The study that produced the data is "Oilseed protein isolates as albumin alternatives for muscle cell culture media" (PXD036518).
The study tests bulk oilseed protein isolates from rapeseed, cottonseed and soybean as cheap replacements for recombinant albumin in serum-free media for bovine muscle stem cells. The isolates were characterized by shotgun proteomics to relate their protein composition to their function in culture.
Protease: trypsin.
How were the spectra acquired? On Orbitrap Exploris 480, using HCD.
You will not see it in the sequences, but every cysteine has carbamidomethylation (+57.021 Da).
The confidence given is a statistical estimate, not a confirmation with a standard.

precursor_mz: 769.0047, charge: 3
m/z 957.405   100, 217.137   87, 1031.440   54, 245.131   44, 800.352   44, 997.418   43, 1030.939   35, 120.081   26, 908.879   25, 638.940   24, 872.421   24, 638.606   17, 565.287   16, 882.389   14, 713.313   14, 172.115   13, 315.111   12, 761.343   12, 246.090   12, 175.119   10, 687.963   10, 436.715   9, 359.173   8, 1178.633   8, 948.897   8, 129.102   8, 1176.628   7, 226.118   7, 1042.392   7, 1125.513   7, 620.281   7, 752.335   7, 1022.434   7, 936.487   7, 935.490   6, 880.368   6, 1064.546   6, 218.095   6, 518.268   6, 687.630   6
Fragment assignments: y1 (175.119); y4 (518.268); y7 (872.421); y7^2+ (436.715); y13^2+ (800.352); y14^2+ (880.368); y15^2+ (908.879); y16^2+ (957.405); y16^3+ (638.606); y17^2+ (1030.939); y17^3+ (687.630); b2 (245.131); y16-NH3^2+ (948.897); y17-NH3^2+ (1022.434); a2 (217.137); internal-PQ (226.118); internal-PGC (315.111); imm. F (120.081); y16^3+ isotope (638.940); y17^3+ isotope (687.963); y17^2+ isotope (1031.440)
Likeliest peptide: MIFPGCPSTYQEPQESQQR, carrying a sodium ion in place of a proton (+21.982 Da) at an undetermined site
Probability: 0.40
Observed mass: 2303.992 Da